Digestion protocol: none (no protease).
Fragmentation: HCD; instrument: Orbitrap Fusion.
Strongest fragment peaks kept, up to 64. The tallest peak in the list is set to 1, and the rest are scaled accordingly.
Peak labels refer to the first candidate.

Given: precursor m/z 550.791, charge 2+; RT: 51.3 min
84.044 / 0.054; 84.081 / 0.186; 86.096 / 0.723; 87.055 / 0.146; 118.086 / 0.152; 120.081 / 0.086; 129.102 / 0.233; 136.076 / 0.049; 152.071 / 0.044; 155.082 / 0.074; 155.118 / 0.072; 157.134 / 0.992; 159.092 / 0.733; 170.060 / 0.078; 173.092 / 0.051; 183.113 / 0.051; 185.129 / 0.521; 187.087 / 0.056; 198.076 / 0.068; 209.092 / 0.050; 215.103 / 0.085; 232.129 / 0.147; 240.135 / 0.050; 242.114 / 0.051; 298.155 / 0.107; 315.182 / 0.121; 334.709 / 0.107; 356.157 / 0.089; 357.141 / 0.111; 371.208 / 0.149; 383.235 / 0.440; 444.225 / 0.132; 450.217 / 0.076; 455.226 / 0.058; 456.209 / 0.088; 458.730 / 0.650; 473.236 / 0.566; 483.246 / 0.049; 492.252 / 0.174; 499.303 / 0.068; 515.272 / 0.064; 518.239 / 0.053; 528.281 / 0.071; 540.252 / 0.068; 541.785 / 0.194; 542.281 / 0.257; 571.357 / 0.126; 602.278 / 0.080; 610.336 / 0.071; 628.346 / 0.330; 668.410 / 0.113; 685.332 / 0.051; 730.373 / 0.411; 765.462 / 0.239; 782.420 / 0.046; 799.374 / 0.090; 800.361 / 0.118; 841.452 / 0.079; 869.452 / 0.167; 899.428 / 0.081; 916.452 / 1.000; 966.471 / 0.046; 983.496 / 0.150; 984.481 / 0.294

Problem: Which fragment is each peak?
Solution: 118.086 (y1 +V) | 232.129 (y2 +N) | 473.236 (y5 +PGS) | 602.278 (y6 +E) | 730.373 (y7 +K) | 916.452 (y8 +W) | 458.730 (y8++) | 515.272 (y9++ +L) | 185.129 (b2 +AL) | 371.208 (b3 +W) | 499.303 (b4 +K) | 628.346 (b5 +E) | 782.420 (b7 +PG) | 869.452 (b8 +S) | 983.496 (b9 +N) | 492.252 (b9++) | 215.103 (y2-NH3) | 455.226 (y5-H2O) | 456.209 (y5-NH3) | 899.428 (y8-NH3) | 450.217 (y8-NH3++) | 610.336 (b5-H2O) | 966.471 (b9-NH3) | 483.246 (b9-H2O++) | 157.134 (a2) | 841.452 (a8) | 541.785 (precursor-H2O++) | 542.281 (precursor-NH3++) | 155.082 (internal PG) | 242.114 (internal PGS) | 315.182 (internal WK) | 356.157 (internal PGSN) | 444.225 (internal WKE) | 84.044 (imm E-H2O) | 84.081 (imm K-NH3) | 86.096 (imm L/I) | 87.055 (imm N) | 159.092 (imm W)

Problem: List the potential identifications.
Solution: ALWKEPGSNV - high

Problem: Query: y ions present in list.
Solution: y1, y2, y5, y6, y7, y8 and y9.

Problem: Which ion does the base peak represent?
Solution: Ion y8 is the peak at m/z 916.452: the last 8 residues (WKEPGSNV), charge 1+.